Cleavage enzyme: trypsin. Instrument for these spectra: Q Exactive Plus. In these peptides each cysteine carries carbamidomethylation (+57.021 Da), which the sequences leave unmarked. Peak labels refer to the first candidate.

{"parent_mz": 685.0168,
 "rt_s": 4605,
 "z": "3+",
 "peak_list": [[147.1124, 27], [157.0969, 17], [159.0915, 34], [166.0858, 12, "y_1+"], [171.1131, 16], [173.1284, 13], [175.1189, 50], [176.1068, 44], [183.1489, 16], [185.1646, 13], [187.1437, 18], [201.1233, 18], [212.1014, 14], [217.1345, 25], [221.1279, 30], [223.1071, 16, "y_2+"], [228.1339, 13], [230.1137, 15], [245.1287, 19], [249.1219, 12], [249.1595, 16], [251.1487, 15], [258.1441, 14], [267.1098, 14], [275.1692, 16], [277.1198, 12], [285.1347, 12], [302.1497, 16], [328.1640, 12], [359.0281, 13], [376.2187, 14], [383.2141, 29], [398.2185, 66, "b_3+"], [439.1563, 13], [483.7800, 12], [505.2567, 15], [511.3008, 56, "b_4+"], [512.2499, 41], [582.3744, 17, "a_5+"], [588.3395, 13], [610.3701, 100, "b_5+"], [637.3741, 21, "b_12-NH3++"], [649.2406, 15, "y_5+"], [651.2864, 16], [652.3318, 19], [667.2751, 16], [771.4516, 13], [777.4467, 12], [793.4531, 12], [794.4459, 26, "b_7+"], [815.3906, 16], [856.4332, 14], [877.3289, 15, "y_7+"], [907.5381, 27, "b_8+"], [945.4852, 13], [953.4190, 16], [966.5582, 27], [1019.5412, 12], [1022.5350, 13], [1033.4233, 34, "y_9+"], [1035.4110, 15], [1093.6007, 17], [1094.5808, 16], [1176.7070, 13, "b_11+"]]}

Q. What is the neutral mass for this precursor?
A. 2052.029 Da; that is (m/z − 1.00728) times 3.

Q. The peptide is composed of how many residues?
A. Length: 18 residues.

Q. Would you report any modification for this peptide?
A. No, none to report.

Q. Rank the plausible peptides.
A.
* LFHLVPSIIGVNNHECGF | near certain